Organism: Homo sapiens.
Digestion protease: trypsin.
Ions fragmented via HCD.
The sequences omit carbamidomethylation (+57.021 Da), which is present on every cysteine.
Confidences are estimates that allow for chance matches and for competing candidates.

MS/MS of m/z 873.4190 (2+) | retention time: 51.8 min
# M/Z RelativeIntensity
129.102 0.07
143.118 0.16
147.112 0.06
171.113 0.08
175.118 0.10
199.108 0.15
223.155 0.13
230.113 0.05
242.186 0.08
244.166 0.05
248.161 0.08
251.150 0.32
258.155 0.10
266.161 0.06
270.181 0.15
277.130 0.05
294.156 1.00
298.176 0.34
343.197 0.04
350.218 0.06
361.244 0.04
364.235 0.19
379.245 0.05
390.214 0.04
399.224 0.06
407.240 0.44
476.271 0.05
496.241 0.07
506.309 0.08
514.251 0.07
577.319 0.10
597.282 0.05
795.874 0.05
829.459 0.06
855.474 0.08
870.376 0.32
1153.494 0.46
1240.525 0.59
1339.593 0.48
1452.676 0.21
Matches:
1. [Carbamyl]-LHLVSPADSGEYVCR	0.99
Mods: carbamylation on the N-terminus | Chemical formula: C74H116N22O25S | Calculated monoisotopic mass: 1744.8203 Da | Error: +1.8 ppm | Bonds covered: 7 of 14 | Organism: Homo sapiens | Residues the ladder does not order: L1-H2, P6-D8, S9-E11, Y12-C14
Explained peaks: 294.156: b2, 1240.525: y11, 1339.593: y12, 1153.494: y10, 407.240: b3, 251.150: int. HL, 870.376: y7, 1452.676: y13, 223.155: int. HL-CO, 175.118: y1, 506.309: b4, 129.102: a1, 350.218: int. HLV, 266.161: a2, 597.282: y4, 379.245: a3